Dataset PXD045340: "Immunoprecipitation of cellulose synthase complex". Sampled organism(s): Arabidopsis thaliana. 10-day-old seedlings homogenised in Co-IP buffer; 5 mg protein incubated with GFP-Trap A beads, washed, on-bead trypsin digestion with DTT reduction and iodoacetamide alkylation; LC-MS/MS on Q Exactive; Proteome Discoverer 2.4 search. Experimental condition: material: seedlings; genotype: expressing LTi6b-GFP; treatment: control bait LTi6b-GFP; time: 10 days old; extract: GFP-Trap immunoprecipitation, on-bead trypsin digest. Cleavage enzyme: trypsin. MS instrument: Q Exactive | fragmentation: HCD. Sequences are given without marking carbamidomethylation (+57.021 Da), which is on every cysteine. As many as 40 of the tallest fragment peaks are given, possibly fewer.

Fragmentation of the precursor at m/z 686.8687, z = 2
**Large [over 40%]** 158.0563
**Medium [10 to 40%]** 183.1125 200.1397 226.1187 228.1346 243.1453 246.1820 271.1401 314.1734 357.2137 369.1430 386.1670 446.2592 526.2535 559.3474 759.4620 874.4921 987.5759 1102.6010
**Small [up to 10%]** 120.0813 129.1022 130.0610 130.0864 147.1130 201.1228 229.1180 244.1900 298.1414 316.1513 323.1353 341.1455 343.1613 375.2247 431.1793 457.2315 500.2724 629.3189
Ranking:
- [+43.0058]-NLDLDSIIAEVK (strong)
Modified residues: carbamylation on the N-terminus | Formula: C59H101N15O22 | Calculated mass: 1371.7246 Da | Precursor mass error: -1.2 ppm | Explained intensity: 79% | Cleavages seen: 10 of 11 | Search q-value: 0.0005
Annotated peaks:
158.0563,b1
446.2592,y4
874.4921,y8
559.3474,y5
271.1401,b2
759.4620,y7
369.1430,b3-NH3
987.5759,y9
246.1820,y2
183.1125,SI-H2O internal
1102.6010,y10
386.1670,b3
357.2137,y3-H2O
243.1453,a2
314.1734,IAE internal
316.1513,LDS internal
147.1130,y1
129.1022,y1-H2O
130.0610,a1
229.1180,LD internal
431.1793,DLDS internal
375.2247,y3
457.2315,LDLD internal
201.1228,SI internal
298.1414,LDS-H2O internal
130.0864,y1-NH3